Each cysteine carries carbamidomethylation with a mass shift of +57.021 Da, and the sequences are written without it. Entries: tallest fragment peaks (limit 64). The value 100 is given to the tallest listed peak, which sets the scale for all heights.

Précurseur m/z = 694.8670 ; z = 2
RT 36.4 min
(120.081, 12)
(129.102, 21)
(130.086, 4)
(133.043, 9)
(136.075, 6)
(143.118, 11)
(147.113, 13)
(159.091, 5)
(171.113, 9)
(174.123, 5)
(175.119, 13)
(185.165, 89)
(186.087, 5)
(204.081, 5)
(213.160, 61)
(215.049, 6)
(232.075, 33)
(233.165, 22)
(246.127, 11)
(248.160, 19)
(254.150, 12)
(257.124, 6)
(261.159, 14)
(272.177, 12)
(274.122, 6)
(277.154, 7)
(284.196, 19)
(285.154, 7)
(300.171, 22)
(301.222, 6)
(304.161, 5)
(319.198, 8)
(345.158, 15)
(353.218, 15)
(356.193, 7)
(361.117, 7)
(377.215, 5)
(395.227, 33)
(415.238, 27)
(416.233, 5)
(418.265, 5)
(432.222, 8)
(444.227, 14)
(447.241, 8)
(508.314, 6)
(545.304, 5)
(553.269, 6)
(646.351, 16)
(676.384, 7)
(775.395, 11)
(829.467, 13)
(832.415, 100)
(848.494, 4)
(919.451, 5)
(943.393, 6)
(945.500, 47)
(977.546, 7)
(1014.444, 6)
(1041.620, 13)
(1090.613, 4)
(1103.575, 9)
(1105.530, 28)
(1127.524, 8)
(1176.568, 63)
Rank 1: VIACIGETLQER
Confidence: 99%
Mods: only the fixed ones | Molecular formula: C58H101N17O20S | Monoisotopic mass: 1387.7129 Da | Precursor error: +4.7 ppm | Matched intensity: 59% | Backbone bonds with an ion: 10 of 11 | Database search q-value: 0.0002 | From protein: Triosephosphate isomerase (PSYICH_LOCUS10982, A0A9P0GCX0) | Protein positions: 128-139 | Measured neutral mass: 1387.719 Da | Stretches of unproven order: V1-I2
Annotation: 832.415 y7; 185.165 a2; 1176.568 y10; 213.160 b2; 945.500 y8; 232.075 internal-AC; 1105.530 y9; 284.196 b3; 646.351 y5; 345.158 internal-IAC; 444.227 b4; 175.119 y1; 775.395 y6; 143.118 internal-IG-CO; 246.127 internal-CI-CO; 171.113 internal-IG; 133.043 imm. C(cam); 432.222 y3; 553.269 y9++; 274.122 internal-CI; 545.304 y4; 416.233 a4; 204.081 internal-AC-CO; 304.161 y2

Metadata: The sample under study is from Psylliodes chrysocephalus. Conditions of this sample: material: whole body, adult females (pool of 4). Digestion enzyme: trypsin. Instrument: Q Exactive; fragmentation: HCD.